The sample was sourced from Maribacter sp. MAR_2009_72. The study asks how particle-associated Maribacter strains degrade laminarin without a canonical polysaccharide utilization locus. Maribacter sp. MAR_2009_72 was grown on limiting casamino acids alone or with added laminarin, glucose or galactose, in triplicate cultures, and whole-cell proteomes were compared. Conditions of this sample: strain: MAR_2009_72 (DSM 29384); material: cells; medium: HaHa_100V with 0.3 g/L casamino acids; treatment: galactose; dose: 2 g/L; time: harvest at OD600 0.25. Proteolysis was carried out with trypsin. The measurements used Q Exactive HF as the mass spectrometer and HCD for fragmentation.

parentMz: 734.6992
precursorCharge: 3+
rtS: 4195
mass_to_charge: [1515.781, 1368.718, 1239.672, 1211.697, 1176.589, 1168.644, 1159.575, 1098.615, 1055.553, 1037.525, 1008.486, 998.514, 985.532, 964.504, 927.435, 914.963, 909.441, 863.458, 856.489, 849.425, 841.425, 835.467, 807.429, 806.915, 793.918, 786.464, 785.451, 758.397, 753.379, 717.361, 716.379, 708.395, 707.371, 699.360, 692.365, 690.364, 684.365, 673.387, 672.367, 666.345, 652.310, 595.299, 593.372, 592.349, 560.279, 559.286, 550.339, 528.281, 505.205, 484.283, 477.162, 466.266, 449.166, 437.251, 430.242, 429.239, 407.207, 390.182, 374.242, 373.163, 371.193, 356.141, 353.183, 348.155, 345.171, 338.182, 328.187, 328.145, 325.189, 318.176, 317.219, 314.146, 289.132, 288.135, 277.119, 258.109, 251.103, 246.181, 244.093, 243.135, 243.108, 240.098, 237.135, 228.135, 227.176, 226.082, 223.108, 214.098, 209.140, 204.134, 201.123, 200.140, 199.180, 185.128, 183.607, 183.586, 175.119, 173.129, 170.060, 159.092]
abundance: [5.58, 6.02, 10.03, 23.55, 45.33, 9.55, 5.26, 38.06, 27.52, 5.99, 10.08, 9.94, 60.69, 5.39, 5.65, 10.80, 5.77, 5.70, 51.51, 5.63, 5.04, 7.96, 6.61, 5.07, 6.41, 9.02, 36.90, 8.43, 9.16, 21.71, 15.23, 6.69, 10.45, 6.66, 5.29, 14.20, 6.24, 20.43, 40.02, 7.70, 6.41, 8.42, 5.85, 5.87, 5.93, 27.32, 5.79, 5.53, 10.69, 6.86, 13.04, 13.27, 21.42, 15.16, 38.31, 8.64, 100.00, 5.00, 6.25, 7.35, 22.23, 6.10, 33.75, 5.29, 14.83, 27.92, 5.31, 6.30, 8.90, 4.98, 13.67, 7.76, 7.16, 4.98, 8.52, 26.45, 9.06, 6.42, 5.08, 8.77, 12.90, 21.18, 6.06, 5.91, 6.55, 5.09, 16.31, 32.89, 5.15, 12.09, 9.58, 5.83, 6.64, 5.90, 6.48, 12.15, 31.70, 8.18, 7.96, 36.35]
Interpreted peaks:
m/z 159.092: imm(W)
m/z 1055.553: y9+
m/z 345.171: a2+
m/z 914.963: y16++
m/z 707.371: y6+
m/z 1239.672: y11+
m/z 1168.644: y10+
m/z 758.397: y13++
m/z 835.467: y7+
m/z 373.163: b2+
m/z 246.181: y2+
m/z 793.918: y14++
m/z 374.242: y3+
m/z 1368.718: y12+
m/z 1037.525: y9-H2O+
m/z 592.349: y5+
m/z 849.425: y15-NH3++
m/z 1515.781: y13+
m/z 528.281: y9++
Match: WWNQAFEAIGYKDAFQVK at M+1 (90%)
Modified residues: none; Monoisotopic mass: 2200.0742 Da
Probably co-isolated: EQILEALIEPSAR/2 at m/z 734.90, with y1+ 175.119, b2+ 258.109, b3+ 371.193, y4+ 430.242, y5+ 559.286, y6+ 672.367, y7+ 785.451, y8+ 856.489, y9+ 985.532, y10+ 1098.615, y11+ 1211.697